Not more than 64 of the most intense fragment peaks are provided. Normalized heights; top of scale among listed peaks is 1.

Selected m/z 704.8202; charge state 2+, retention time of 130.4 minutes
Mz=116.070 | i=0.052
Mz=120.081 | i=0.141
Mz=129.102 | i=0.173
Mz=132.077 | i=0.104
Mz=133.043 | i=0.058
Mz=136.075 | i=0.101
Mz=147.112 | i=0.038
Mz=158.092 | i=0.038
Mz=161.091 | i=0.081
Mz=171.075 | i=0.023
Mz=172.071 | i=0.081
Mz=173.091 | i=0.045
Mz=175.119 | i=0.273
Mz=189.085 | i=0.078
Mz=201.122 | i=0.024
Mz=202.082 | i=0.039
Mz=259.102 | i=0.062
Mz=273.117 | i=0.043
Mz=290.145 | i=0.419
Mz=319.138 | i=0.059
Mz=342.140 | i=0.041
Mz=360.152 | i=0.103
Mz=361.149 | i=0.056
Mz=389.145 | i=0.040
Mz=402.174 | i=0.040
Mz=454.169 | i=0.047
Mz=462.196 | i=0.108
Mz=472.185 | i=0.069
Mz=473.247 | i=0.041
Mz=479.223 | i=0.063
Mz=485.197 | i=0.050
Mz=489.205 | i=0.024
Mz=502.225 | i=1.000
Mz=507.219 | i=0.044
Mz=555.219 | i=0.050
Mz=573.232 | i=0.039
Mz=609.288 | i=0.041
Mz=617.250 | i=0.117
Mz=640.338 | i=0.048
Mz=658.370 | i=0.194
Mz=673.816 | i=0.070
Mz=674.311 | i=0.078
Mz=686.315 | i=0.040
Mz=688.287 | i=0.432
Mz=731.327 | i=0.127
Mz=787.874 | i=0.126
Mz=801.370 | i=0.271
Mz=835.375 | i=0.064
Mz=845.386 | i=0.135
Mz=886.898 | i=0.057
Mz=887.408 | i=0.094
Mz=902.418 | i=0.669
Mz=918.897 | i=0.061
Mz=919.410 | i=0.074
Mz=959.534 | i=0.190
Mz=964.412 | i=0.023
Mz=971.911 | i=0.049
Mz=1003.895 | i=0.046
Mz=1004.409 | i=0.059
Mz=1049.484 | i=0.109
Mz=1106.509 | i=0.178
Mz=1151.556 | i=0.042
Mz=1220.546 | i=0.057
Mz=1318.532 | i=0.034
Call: TSNGFTIADPDDR, very high
Share of listed intensity explained: 62%
Protein match: RNA-binding protein RO60 (RO60, P10155)
Precursor neutral mass: 1407.626 Da
Assigned peaks: immonium F at 120.081, y1-17 at 158.092, a2 at 161.091, b2-18 at 171.075, internal NG at 172.071, y1 at 175.119, b2 at 189.085, internal SN at 202.082, internal SNG at 259.102, y2-17 at 273.117, y2 at 290.145, internal NGF at 319.138, b4-18 at 342.140, b4 at 360.152, a5 at 479.223, y4-17 at 485.197, b5-18 at 489.205, y4 at 502.225, b5 at 507.219, y5 at 617.250, y6 at 688.287, y7 at 801.370, y8 at 902.418, y9 at 1049.484, y10 at 1106.509, y11 at 1220.546

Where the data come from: The sample was sourced from Homo sapiens. Conditions of this sample: fraction: 08. Fragmentation was done with HCD.